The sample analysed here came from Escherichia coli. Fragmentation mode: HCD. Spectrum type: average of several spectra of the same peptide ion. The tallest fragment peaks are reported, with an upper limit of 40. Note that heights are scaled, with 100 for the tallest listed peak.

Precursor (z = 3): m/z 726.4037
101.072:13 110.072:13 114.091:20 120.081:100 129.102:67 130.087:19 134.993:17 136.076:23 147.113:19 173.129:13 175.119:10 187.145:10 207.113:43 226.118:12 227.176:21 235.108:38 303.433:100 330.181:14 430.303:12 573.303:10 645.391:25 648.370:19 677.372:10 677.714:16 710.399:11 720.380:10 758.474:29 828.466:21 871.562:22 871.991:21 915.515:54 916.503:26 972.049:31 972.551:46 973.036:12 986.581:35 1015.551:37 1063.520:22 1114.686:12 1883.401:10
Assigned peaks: 101.07 -> imm. Q; 110.07 -> imm. H; 120.08 -> imm. F; 129.10 -> y(1)-18; 130.09 -> y(1)-17; 136.08 -> imm. Y; 147.11 -> y(1); 207.11 -> a(2); 227.18 -> int(IL); 235.11 -> b(2); 330.18 -> b(3)-18; 430.30 -> y(4); 645.39 -> y(6); 648.37 -> y(17)^3; 677.37 -> y(18)^3; 677.71 -> y(18)^3 M+1; 758.47 -> y(7); 828.47 -> y(14)^2; 871.56 -> y(8); 871.99 -> y(15)^2; 915.52 -> y(16)^2; 972.05 -> y(17)^2; 972.55 -> y(17)^2 M+1; 986.58 -> y(9); 1015.55 -> y(18)^2; 1063.52 -> b(9); 1114.69 -> y(10)
First choice: FSISSHYQLKDILSQLGIK - 99%
Elemental formula: C100H161N25O29
Monoisotopic mass: 2176.1892 Da
Share of listed intensity explained: 75%
Residues whose order the peaks leave open: H6-L9, S14-Q15, L16-I18